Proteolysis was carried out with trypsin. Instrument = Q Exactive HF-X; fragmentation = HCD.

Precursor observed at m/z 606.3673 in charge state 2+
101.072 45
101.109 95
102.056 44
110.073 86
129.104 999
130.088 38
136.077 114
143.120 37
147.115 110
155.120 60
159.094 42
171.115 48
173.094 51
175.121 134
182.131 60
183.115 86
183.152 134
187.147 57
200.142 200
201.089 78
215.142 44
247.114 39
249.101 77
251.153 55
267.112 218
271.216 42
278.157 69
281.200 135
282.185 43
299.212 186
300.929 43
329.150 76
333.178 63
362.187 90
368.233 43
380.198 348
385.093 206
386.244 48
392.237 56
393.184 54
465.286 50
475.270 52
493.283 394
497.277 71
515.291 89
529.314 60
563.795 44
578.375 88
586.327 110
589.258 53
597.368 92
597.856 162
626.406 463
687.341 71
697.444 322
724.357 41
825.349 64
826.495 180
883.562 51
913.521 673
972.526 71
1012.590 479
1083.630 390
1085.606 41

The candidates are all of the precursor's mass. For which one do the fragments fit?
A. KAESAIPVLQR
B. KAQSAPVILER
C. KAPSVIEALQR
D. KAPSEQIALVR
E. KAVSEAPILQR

Selected: E, KAVSEAPILQR. The matched b and y ions number 4 for A, 4 for B, 4 for C, 4 for D and 12 for E.

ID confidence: high
Assigned peaks: y1 +R 175.12 | y5 626.41 | y6 +A 697.44 | y7 +E 826.50 | y8 +S 913.52 | y9 +V 1012.59 | y10 +A 1083.63 | b2 +KA 200.14 | b3 +V 299.21 | b4 +S 386.24 | b5 +E 515.29 | b6 +A 586.33 | b2-H2O 182.13 | b2-NH3 183.12 | b3-H2O 281.20 | b3-NH3 282.19 | b4-H2O 368.23 | b5-H2O 497.28 | a1 101.11 | a3 271.22 | prec-NH3^2 597.86 | int AV-CO 143.12 | int AV 171.12 | int EA-CO 173.09 | int EA 201.09 | Imm-Q 101.07 | Imm-E 102.06